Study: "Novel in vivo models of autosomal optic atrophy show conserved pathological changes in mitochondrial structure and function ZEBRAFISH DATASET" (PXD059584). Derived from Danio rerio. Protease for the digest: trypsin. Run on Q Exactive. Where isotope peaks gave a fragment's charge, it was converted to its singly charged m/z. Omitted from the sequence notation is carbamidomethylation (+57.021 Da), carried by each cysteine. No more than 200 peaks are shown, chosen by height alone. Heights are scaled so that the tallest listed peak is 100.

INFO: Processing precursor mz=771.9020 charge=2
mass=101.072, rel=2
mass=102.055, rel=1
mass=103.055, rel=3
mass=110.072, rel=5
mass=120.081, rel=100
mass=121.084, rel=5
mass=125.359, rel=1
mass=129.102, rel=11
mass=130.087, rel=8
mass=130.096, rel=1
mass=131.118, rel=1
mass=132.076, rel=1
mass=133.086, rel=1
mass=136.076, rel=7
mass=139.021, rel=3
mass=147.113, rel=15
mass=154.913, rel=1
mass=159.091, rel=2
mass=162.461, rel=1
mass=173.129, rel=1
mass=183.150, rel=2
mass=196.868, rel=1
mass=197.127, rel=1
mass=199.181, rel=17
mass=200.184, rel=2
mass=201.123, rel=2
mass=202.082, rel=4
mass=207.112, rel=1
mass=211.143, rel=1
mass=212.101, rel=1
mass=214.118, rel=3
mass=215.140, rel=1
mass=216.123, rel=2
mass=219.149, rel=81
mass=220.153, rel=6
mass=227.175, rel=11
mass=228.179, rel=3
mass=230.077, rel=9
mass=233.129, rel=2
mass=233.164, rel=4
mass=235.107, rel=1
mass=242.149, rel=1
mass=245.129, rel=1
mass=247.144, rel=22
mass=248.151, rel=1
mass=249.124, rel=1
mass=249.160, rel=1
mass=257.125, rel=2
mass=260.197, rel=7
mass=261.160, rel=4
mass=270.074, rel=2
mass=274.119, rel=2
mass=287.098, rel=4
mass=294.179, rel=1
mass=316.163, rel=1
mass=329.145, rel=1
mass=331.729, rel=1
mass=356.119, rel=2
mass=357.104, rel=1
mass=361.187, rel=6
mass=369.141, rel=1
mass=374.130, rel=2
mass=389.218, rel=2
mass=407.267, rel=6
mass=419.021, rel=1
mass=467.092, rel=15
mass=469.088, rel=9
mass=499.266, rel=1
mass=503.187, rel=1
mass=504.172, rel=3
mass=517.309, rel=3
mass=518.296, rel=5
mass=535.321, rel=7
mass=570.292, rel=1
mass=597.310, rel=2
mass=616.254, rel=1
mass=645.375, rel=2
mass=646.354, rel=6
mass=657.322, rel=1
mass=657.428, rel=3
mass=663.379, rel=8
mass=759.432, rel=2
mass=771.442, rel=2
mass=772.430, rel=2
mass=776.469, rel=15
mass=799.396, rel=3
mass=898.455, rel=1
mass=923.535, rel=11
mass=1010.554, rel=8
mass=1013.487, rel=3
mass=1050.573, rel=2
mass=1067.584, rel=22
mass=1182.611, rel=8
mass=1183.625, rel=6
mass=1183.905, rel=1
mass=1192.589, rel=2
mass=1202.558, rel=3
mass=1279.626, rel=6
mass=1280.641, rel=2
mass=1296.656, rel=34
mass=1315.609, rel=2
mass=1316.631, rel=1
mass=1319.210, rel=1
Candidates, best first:
* FVNDGSFLQQFLK | very strong, 99%
Modified residues: none; Matched intensity: 73%; Cleavages seen: 11 of 12; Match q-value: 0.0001; Source protein: SURP and G-patch domain-containing protein 1 isoform X1 (sugp1, A0A8M1RIH6); Residues: 85-97; Taxon: Danio rerio; Neutral mass: 1541.789 Da; Stretches of unproven order: F1-V2
Fragment matches: 120.081 is imm. F, 219.149 is a2, 1296.656 is y11, 1067.584 is y9, 247.144 is b2, 147.113 is y1, 776.469 is y6, 923.535 is y7, 129.102 is y1-H2O, 230.077 is int(ND), 1182.611 is y10, 663.379 is y5, 1010.554 is y8, 130.087 is y1-NH3, 535.321 is y4, 260.197 is y2, 407.267 is y3, 220.153 is a2 M+1, 361.187 is b3, 1279.626 is y11-NH3, 646.354 is y5-NH3, 121.084 is imm. F M+1, 518.296 is y4-NH3, 202.082 is int(ND-CO), 233.164 is int(FL-CO), 287.098 is int(NDG), 261.160 is int(FL), 214.118 is int(VN), 257.125 is int(QQ), 1050.573 is y9-NH3, 759.432 is y6-NH3, 101.072 is imm. Q, 374.130 is int(NDGS), 389.218 is int(FLQ), 329.145 is int(VND), 207.112 is int(SF-CO), 242.149 is int(LQ), 235.107 is int(SF)